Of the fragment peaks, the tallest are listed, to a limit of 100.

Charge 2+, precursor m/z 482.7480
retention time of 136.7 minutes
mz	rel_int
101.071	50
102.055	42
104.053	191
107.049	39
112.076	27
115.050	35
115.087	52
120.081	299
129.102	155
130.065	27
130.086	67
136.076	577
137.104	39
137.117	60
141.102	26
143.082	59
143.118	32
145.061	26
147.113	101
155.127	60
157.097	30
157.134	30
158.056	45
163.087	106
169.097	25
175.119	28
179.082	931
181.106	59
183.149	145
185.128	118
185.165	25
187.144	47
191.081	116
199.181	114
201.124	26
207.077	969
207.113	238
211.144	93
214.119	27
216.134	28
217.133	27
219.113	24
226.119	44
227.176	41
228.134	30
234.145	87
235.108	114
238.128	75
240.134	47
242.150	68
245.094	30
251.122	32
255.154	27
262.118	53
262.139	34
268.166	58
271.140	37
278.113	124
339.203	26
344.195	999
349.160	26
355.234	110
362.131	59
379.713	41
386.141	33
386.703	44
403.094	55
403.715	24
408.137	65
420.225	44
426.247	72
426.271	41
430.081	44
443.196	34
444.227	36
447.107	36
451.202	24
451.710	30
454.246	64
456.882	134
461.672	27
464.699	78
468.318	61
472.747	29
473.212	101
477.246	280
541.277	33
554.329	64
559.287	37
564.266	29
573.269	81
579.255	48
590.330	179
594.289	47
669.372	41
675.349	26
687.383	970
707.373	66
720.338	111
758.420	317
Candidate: [Carbamyl]-YAPLGWSK, firm, 99%
Chemical formula: C46H65N11O12
Precursor mass error: +0.0 ppm
Share of listed intensity explained: 60%
Protein: Cytoplasmic dynein 1 heavy chain 1 (DYNC1H1, Q14204)
Protein positions: 4196-4203
Taxon: Homo sapiens
Precursor neutral mass: 963.481 Da
Order not fixed by the main ion series: none
Fragment ions:
m/z 344.195: y6 2+
m/z 687.383: y6
m/z 207.077: b1
m/z 179.082: a1
m/z 136.076: imm. Y
m/z 758.420: y7
m/z 477.246: y4
m/z 590.330: y5
m/z 129.102: y1-H2O
m/z 183.149: int. PL-CO
m/z 278.113: b2
m/z 147.113: y1
m/z 211.144: int. PL
m/z 234.145: y2
m/z 130.086: y1-NH3
m/z 454.246: int. PLGW
m/z 268.166: int. PLG
m/z 420.225: y3
m/z 669.372: y6-H2O
m/z 379.713: y7 2+
m/z 444.227: int. LGWS
m/z 541.277: int. PLGWS
m/z 216.134: y2-H2O
m/z 339.203: int. APLG
m/z 141.102: int. AP-CO
m/z 169.097: int. AP

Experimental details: Origin (species): Homo sapiens. Conditions of this sample: material: cells; strain: 143B.TK- and its rho0 derivative (mixed); method: SILAC labelling, Q Exactive; silac mix: rho0 cells versus parental 143B.TK- cells. The proteins had been digested by trypsin. Fragmentation mode: HCD.